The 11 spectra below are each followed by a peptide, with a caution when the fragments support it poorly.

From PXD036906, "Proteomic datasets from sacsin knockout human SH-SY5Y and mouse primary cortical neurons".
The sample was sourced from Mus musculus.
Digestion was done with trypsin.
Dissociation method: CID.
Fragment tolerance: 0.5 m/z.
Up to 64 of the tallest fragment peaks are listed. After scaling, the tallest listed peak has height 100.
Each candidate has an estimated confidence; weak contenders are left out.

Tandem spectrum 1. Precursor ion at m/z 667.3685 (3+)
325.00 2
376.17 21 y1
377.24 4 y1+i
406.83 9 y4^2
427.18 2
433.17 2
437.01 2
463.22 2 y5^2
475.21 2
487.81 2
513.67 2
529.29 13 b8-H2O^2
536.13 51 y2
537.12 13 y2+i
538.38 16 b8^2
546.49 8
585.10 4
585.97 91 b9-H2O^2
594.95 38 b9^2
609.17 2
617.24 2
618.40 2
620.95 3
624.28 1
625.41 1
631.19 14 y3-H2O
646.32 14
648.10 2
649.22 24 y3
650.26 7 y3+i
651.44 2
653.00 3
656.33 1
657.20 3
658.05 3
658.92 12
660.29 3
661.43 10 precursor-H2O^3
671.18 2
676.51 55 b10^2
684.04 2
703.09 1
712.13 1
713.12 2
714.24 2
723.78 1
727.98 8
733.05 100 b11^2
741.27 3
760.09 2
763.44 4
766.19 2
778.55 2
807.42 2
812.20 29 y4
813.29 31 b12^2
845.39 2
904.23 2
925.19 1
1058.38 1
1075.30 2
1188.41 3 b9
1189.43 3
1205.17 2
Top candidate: (+229.16)-ITQAAMETIYLC(+57.02)K(+229.16)
Chance of being right: 99%
Precursor error: -2.6 ppm
Neutral mass: 1999.084 Da

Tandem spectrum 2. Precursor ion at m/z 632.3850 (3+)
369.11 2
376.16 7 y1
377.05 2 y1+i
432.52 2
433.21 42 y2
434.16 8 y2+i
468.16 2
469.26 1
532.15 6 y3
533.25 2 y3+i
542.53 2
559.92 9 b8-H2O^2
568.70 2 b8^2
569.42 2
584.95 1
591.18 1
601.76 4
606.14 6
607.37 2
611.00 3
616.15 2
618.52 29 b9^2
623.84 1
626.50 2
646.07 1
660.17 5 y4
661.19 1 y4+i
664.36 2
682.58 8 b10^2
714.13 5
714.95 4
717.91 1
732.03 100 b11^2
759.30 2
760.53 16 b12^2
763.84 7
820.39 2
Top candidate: (+229.16)-TLPVYVSFVQVGK(+229.16)
Chance of being right: 90%
Precursor error: -0.1 ppm
Species: Mus musculus
Neutral mass: 1894.133 Da

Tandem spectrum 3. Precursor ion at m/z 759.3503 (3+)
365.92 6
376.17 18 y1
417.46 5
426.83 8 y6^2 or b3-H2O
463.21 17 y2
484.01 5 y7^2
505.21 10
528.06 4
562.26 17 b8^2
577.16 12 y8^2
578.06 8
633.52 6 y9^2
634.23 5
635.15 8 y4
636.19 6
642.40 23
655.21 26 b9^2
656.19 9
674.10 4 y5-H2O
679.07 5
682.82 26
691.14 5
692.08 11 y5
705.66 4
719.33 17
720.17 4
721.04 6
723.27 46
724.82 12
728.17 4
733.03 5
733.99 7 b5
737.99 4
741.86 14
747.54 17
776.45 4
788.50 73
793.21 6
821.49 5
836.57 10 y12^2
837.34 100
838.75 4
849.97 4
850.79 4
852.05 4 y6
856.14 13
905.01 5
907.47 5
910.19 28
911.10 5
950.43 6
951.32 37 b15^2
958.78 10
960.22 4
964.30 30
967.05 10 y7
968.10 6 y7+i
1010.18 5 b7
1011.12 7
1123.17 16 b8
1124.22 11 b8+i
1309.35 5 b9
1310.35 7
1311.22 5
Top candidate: (+229.16)-GTGC(+57.02)EFELWDC(+57.02)GGDSK(+229.16)
Chance of being right: 99%
Precursor error: -0.0 ppm
Species: Mus musculus
Neutral mass: 2275.029 Da

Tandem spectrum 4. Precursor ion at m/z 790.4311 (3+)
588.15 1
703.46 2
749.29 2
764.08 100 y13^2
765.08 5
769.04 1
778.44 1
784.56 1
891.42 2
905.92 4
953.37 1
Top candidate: (+229.16)-AAQSALATVFNLHLDQTPSR
Chance of being right: 60%
Close rivals: none of these (confidence 40%)
Neutral mass: 2368.271 Da

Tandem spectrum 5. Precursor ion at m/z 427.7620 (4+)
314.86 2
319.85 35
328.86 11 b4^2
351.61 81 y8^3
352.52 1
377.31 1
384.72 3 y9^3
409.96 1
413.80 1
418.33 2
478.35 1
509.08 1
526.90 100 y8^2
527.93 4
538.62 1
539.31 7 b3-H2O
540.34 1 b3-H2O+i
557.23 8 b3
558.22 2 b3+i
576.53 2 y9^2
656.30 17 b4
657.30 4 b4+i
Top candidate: (+229.16)-IITVPVFHLFHR
Chance of being right: 90%
Precursor error: +0.1 ppm
Species: Mus musculus
Neutral mass: 1707.019 Da

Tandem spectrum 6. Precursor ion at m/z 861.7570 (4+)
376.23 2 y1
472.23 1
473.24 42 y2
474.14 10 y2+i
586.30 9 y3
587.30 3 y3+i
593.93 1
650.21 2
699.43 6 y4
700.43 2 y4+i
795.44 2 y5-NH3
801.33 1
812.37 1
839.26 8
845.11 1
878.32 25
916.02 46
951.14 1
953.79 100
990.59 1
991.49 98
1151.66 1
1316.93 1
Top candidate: (+229.16)-VAESTQVLELPFK(+229.16)GDDITMVLILPK(+229.16)
Chance of being right: 90%
Precursor error: +0.6 ppm
Species: Bos taurus
Neutral mass: 3442.999 Da

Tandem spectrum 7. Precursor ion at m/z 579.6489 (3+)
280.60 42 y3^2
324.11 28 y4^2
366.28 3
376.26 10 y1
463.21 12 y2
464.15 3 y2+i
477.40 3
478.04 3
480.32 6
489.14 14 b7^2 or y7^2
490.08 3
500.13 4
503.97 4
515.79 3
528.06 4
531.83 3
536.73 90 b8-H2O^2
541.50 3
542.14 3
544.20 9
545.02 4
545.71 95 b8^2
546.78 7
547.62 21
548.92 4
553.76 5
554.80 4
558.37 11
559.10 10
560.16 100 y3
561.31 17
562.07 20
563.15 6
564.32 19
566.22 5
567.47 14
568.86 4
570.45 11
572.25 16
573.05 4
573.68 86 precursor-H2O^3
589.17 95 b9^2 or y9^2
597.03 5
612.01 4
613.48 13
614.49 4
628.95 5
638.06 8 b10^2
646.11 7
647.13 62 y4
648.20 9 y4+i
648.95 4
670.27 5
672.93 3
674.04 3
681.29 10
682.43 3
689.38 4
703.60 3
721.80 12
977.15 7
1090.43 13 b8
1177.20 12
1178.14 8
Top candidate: (+229.16)-ESDLSDTLSPSK(+229.16)
Chance of being right: 99%
Precursor error: +0.2 ppm
Species: Mus musculus
Neutral mass: 1735.925 Da

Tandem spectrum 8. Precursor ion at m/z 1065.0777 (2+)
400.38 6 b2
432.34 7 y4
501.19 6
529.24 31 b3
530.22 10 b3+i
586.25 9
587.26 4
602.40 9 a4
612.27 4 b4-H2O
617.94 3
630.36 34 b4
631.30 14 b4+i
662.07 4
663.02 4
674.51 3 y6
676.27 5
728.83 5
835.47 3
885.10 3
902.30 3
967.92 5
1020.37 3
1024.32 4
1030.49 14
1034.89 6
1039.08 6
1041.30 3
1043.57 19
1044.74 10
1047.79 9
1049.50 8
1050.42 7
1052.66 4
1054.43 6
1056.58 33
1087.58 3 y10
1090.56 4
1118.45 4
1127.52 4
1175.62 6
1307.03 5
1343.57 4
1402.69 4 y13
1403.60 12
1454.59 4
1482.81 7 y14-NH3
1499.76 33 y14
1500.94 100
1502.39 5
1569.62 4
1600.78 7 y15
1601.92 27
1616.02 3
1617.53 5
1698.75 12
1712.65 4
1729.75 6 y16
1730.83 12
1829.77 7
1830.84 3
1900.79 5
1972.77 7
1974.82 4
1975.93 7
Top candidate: (+229.16)-AVETPPMSSVNLLEGLSR
Chance of being right: 90%
Precursor error: +0.4 ppm
Species: Mus musculus
Neutral mass: 2128.141 Da

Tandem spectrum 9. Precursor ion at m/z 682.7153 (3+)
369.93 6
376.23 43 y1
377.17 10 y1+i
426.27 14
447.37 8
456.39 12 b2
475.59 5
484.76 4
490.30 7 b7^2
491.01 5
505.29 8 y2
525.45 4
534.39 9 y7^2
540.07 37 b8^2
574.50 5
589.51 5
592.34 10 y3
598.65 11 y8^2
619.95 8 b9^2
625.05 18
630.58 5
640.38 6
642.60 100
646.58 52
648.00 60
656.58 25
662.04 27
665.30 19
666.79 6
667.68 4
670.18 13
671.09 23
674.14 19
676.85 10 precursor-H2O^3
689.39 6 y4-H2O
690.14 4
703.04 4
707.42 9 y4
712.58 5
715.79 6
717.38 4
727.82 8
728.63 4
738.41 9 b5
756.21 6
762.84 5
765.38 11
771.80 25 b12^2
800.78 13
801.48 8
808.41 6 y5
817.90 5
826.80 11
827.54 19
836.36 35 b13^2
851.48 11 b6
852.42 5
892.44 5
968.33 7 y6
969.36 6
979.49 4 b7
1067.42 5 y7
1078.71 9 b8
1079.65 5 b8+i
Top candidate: (+229.16)-LIPNAIQVC(+57.02)TDSEK(+229.16)
Chance of being right: 99%
Precursor error: +0.4 ppm
Species: Mus musculus
Neutral mass: 2045.124 Da

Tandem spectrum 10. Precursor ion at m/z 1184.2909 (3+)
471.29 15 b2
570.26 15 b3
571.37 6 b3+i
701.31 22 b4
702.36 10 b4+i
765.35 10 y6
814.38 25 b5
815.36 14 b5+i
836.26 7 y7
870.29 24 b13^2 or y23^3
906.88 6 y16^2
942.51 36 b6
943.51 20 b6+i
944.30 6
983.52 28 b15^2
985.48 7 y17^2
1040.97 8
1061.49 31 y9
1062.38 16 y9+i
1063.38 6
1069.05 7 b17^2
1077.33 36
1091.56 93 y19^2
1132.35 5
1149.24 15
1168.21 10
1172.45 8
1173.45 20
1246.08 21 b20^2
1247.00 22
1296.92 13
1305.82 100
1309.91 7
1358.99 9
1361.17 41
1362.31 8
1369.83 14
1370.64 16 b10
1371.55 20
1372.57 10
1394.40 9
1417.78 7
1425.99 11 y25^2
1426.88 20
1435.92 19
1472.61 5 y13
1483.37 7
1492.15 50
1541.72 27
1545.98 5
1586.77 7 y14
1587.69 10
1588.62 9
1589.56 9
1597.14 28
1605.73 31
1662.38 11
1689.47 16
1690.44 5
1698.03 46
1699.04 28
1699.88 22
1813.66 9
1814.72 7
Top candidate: (+229.16)-LQVMIQPSEDIVRPENGPEQPQAGSSASK(+229.16)
Chance of being right: 99%
Precursor error: +0.2 ppm
Species: Mus musculus
Neutral mass: 3549.851 Da

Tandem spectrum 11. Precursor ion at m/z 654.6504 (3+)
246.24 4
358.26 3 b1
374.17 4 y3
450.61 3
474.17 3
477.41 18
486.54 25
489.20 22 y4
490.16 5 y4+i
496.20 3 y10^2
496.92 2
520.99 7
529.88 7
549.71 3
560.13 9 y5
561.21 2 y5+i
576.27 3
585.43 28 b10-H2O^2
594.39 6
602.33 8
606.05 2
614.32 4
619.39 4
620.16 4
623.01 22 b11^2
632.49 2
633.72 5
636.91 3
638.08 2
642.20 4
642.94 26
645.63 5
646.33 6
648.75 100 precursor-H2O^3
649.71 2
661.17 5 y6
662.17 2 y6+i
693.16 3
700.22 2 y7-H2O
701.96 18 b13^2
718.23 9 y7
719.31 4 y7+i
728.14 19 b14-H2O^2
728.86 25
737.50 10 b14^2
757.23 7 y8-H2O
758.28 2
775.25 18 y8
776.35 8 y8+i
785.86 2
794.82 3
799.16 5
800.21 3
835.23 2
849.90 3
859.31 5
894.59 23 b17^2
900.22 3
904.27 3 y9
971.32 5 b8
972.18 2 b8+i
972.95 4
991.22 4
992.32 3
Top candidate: (+229.16)-QTGPGETASEGGTADQAR
Chance of being right: 99%
Precursor error: +0.2 ppm
Species: Mus musculus
Neutral mass: 1960.929 Da